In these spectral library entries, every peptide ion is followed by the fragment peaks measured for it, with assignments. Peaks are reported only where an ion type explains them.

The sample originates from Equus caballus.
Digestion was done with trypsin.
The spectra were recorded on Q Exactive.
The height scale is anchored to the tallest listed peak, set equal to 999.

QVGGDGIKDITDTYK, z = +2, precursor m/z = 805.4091
130.087	620	y1-NH3
136.076	951	Y immonium
147.113	862	y1
200.140	999	a2
210.123	143	b2-H2O
211.108	226	b2-NH3
217.082	119	internal TD
228.135	174	b2
230.078	307	internal GGD
268.130	170	b3-NH3
287.099	336	internal GGDG
310.176	467	y2
411.224	409	y3
439.194	244	b5-H2O
497.198	253	b6-NH3
526.250	144	y4
609.296	133	b7-H2O
627.297	177	y5
740.383	185	y6
853.401	129	b9-NH3
855.411	304	y7
983.504	293	b10
1153.608	126	y10
1182.563	112	b12-NH3
1382.677	215	y13
How sure: near certain

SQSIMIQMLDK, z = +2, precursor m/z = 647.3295
130.087	513	y1-NH3
147.113	693	y1
199.071	414	b2-NH3
216.098	999	b2
262.140	290	y2
285.120	648	b3-H2O
303.130	297	b3
332.164	273	internal SIM
373.191	626	internal MIQ
375.224	428	y3
506.264	307	y4
747.405	232	y6
878.449	581	y7
1078.559	274	y9
How sure: near certain

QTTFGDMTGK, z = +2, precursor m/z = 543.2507
130.087	753	y1-NH3
147.113	935	y1
186.124	315	y2-H2O
202.119	150	a2
204.134	887	y2
212.103	479	b2-H2O
213.087	198	b2-NH3
230.114	274	b2
296.125	182	y6-NH3^2
305.182	772	y3
320.124	300	internal FGD
436.223	421	y4
551.249	210	y5
608.271	999	y6
632.268	447	b6-H2O
755.340	333	y7
856.385	209	y8
How sure: near certain

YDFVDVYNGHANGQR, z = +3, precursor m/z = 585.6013
136.076	999	Y immonium
158.092	28	y1-NH3
167.093	14	internal GH-CO
175.119	137	y1
187.108	132	internal VD-CO
195.088	23	internal GH
215.103	84	internal VD
219.149	140	internal FV-CO
235.144	28	internal VY-CO
247.145	35	internal FV
251.103	136	a2
263.103	73	internal DF
263.139	19	internal VY
278.114	16	internal YN
279.098	196	b2
314.170	31	internal VDV
360.198	50	y3
362.171	94	internal DFV
426.165	31	b3
474.242	65	y4
477.198	19	internal DFVD
545.279	127	y5
682.338	46	y6
739.361	114	y7
836.373	26	y8-NH3
853.403	117	y8
999.438	22	y9-NH3
1016.466	107	y9
1115.530	16	y10
1230.566	34	y11
How sure: near certain

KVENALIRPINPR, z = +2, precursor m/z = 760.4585
157.109	106	y1-H2O
158.093	156	y1-NH3
175.119	999	y1
200.176	86	a2
228.171	96	b2
255.145	417	y2-NH3
272.172	503	y2
315.130	125	internal ENA
325.188	116	internal PIN
357.212	165	b3
369.189	222	y3-NH3
386.214	79	y3
454.231	107	b4-NH3
514.301	90	a5
525.267	107	b5-NH3
542.295	112	b5
596.351	698	y5
627.380	79	a6
638.354	82	b6-NH3
655.378	144	b6
735.427	353	y6-NH3
751.943	345	prec-NH3^2
768.462	97	b7
848.513	330	y7-NH3
924.560	194	b8
961.594	351	y8-NH3
1032.633	126	y9-NH3
1134.696	99	b10
1146.675	132	y10-NH3
1163.701	376	y10
1248.738	246	b11
1275.718	299	y11-NH3
1374.784	98	y12-NH3
How sure: near certain

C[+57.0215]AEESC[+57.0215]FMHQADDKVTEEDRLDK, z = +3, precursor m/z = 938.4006
130.087	67	y1-NH3
133.043	241	a1
147.113	78	y1
201.087	51	internal AE
204.080	999	a2
232.075	579	b2
241.082	61	internal EE-H2O
244.130	61	y2-H2O
259.093	104	internal EE
266.125	92	internal HQ
269.107	50	internal MH
343.107	62	b3-H2O
361.118	545	b3
490.161	74	b4
531.325	184	y4
646.351	103	y5
775.395	91	y6
904.440	101	y7
1005.485	464	y8
1086.544	57	y9-H2O
1104.555	250	y9
1232.653	116	y10
1347.674	89	y11
1533.740	122	y13
1661.790	48	y14
1798.853	63	y15
How sure: near certain